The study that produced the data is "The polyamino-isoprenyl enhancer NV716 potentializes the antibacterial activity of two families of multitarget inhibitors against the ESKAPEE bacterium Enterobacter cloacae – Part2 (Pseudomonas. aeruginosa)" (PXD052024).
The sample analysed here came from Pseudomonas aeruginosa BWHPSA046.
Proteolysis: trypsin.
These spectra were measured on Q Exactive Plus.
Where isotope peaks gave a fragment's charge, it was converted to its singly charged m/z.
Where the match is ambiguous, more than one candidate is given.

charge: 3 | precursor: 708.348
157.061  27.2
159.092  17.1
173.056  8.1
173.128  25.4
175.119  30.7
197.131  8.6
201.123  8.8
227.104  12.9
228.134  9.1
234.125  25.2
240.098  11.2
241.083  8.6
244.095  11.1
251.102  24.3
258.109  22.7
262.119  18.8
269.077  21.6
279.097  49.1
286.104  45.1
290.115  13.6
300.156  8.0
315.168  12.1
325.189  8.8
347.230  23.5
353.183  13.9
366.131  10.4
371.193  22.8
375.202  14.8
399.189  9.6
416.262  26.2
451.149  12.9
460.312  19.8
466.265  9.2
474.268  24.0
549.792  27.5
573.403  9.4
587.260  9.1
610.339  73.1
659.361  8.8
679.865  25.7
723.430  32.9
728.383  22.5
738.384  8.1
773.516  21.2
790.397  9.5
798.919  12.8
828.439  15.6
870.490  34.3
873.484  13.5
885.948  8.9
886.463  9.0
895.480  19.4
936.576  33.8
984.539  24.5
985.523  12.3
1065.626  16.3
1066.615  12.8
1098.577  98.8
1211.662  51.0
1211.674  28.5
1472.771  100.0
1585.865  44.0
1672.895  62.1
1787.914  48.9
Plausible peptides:
1. GDYDSINFINNFLH[Carbamidomethyl]QIR - 0.90
Modified residues: carbamidomethylation on H14
Calculated mass: 2122.0232 Da
Bond coverage: 14 of 16
Measured neutral mass: 2122.022 Da
Order taken from the database: G1-D2, Q15-I16
Matched peaks:
* 1472.77 = y(11)
* 1098.58 = y(8)
* 610.34 = y(4)
* 1672.90 = y(13)
* 1211.66 = y(9)
* 279.10 = internal-DY
* 1787.91 = y(14)
* 1585.87 = y(12)
* 870.49 = y(6)
* 723.43 = y(5)
* 175.12 = y(1)
* 549.79 = y(8)^2
* 416.26 = y(3)
* 679.87 = y(10)^2
* 173.13 = internal-SI-CO
* 234.13 = internal-NF-CO
* 984.54 = y(7)
* 251.10 = internal-DY-CO
* 728.38 = y(11)-NH3^2
* 262.12 = internal-NF
* 828.44 = y(13)-NH3^2
* 375.20 = internal-INF
* 451.15 = b(4)
* 315.17 = internal-SIN
* 366.13 = internal-YDS
* 228.13 = internal-IN
* 885.95 = y(14)-NH3^2
* 201.12 = internal-SI
* 173.06 = b(2)